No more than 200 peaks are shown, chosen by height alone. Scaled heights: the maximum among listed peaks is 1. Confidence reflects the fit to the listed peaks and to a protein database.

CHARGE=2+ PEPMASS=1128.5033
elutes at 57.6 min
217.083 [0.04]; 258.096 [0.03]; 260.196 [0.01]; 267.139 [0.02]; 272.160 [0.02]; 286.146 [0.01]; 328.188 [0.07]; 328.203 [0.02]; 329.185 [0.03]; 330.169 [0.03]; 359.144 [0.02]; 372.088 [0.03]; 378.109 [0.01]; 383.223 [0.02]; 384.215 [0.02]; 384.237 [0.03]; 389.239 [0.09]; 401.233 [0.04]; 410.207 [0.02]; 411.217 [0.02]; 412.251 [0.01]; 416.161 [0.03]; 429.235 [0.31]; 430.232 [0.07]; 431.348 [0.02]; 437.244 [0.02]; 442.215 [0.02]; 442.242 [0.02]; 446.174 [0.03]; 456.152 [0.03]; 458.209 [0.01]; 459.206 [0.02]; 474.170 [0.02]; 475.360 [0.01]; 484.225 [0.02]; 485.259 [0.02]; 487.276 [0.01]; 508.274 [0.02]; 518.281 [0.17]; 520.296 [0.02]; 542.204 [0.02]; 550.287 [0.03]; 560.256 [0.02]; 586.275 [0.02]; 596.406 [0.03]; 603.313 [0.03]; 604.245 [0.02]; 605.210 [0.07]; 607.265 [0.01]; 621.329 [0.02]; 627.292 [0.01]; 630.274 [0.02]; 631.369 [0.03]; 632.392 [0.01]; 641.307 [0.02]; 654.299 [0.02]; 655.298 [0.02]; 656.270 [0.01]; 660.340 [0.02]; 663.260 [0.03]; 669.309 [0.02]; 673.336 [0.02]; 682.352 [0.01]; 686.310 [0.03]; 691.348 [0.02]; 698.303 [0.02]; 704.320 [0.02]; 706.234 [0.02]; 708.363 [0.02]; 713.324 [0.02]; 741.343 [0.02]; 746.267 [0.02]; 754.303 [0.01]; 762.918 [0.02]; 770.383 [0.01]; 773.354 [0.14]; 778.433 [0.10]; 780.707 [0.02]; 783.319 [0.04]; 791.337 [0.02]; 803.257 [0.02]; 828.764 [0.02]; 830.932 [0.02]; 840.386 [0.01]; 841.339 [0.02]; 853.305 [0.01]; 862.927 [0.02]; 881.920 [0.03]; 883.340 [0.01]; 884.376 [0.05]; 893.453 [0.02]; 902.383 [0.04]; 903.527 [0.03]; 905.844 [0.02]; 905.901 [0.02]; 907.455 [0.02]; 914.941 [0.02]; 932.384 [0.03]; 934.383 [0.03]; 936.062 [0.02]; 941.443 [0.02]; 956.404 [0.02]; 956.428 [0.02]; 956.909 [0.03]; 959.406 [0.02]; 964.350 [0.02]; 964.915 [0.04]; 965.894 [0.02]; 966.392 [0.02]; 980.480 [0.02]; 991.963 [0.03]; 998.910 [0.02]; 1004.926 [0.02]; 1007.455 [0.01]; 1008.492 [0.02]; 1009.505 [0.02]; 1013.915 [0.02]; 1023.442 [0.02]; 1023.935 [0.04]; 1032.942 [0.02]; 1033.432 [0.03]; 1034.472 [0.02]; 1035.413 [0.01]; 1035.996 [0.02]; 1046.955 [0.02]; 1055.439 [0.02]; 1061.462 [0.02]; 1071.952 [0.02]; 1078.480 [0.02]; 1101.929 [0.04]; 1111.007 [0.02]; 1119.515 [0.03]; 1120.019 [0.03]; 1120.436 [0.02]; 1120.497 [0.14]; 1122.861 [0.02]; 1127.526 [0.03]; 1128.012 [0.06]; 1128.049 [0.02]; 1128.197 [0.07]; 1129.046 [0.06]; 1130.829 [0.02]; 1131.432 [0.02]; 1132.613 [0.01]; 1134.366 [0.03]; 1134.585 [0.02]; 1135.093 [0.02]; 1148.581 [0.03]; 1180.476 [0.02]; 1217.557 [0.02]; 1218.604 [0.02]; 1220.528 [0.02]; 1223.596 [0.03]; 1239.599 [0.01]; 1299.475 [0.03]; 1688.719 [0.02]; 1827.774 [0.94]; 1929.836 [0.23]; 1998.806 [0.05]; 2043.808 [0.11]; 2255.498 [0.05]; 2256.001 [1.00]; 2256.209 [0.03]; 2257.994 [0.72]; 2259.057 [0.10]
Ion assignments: 260.196: y2 | 328.188: b3 | 389.239: y3 | 411.217: b4-H2O | 429.235: b4 | 485.259: LEEI internal | 508.274: b5-H2O | 518.281: y4 | 631.369: y5 | 669.309: y11-NH3²⁺ | 686.310: b6 | 773.354: b7 | 778.433: y6 | 884.376: b8-H2O | 893.453: y7 | 902.383: b8 | 956.404: y16-NH3²⁺ | 956.909: y16-NH3²⁺+i | 964.915: y16²⁺ | 1008.492: y8 | 1013.915: y17-NH3²⁺ | 1033.432: b9 | 1071.952: y18²⁺ | 1119.515: precursor-H2O²⁺ | 1120.019: precursor-H2O²⁺+i | 1223.596: y10 | 1827.774: y15 | 2043.808: y17 | 2256.001: precursor
Best match: IVDTPC[+57.0215]SEMNTDDFLEEIK
Match confidence: 99%
PTMs: carbamidomethylation on C6
Molecular formula: C95H150N22O37S2
Matched intensity: 45%
Bonds covered: 15 of 18
Order not shown by the fragments: P5-C6, N10-T11, I18-K19

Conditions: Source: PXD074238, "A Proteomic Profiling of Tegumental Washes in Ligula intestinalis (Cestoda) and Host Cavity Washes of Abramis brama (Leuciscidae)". Sample conditions: extract: PBS wash with protease inhibitors. The protease used was trypsin. The instrument in this experiment was timsTOF Pro.